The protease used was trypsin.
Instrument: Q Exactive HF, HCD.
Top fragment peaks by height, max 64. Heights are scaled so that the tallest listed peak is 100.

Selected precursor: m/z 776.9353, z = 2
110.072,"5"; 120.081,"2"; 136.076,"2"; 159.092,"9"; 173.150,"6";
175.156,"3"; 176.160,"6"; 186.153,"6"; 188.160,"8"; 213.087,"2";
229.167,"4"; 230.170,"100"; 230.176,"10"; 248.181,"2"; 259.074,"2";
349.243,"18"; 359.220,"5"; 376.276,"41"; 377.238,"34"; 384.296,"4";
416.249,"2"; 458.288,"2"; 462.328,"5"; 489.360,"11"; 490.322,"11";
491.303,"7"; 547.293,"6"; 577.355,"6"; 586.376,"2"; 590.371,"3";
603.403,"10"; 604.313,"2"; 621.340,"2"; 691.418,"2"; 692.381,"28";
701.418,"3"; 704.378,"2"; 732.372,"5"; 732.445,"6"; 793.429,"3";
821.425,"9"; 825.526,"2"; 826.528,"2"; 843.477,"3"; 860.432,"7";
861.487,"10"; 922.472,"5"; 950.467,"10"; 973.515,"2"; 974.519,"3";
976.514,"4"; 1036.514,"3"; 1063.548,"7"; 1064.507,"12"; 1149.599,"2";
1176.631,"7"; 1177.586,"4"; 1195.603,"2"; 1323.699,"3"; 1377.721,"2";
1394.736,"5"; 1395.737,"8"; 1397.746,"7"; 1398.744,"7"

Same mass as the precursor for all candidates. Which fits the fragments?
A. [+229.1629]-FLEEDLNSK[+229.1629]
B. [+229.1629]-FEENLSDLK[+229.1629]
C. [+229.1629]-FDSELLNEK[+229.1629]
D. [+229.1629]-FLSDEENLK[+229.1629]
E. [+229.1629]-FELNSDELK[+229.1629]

Option D. The b and y ion matches total 8 for A, 7 for B, 6 for C, 16 for D and 6 for E.

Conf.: high
Identified fragments:
imm(F): 120.081
whole tag: 230.170
a(1): 349.243
y(1): 376.276
b(1): 377.238
a(2): 462.328
y(2): 489.360
b(2): 490.322
b(3): 577.355
y(3)-NH3: 586.376
y(3): 603.403
b(4): 692.381
y(4): 732.445
a(5): 793.429
b(5): 821.425
y(5)-H2O: 843.477
y(5): 861.487
a(6): 922.472
b(6): 950.467
y(6): 976.514
a(7): 1036.514
y(7): 1063.548
b(7): 1064.507
a(8): 1149.599
y(8): 1176.631
b(8): 1177.586